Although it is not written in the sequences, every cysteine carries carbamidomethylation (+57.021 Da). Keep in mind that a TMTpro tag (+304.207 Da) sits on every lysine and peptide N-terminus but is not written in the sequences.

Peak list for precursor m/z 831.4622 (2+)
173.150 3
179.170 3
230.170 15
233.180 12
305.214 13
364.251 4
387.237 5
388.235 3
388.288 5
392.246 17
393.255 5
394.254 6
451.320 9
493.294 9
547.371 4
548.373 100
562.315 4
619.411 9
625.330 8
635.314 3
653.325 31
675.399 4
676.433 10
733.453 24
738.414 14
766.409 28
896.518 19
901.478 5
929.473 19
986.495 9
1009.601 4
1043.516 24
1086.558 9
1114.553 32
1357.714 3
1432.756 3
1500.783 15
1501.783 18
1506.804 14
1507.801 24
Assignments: 451.320 (y1 +K) | 548.373 (y2 +P) | 619.411 (y3 +A) | 676.433 (y4 +G) | 733.453 (y5 +G) | 896.518 (y6 +Y) | 1009.601 (y7 +I) | 392.246 (b1 +S) | 493.294 (b2 +T) | 653.325 (b3 +C) | 766.409 (b4 +I) | 929.473 (b5 +Y) | 986.495 (b6 +G) | 1043.516 (b7 +G) | 1114.553 (b8 +A) | 635.314 (b3-H2O) | 364.251 (a1) | 625.330 (a3) | 738.414 (a4) | 901.478 (a5) | 1086.558 (a8) | 305.214 (intact tag)
Proposed sequence: STCIYGGAPK
Chance of being right: 0.99
Modifications: only the fixed ones
Formula: C61[13C]14H122N14[15N]4O21S
Mass error: -0.3 ppm
Matched intensity: 73%
Bonds covered: 9 of 9
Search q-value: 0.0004
Neutral mass: 1660.910 Da
Residues the ladder does not order: none

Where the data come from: Biological source: Homo sapiens. Experimental condition: material: cells; health: childhood B cell precursor acute lymphoblastic leukemia; extract: soluble protein after heat treatment; fraction: 56. Digested with trypsin. Instrument and fragmentation method: Q Exactive HF, HCD.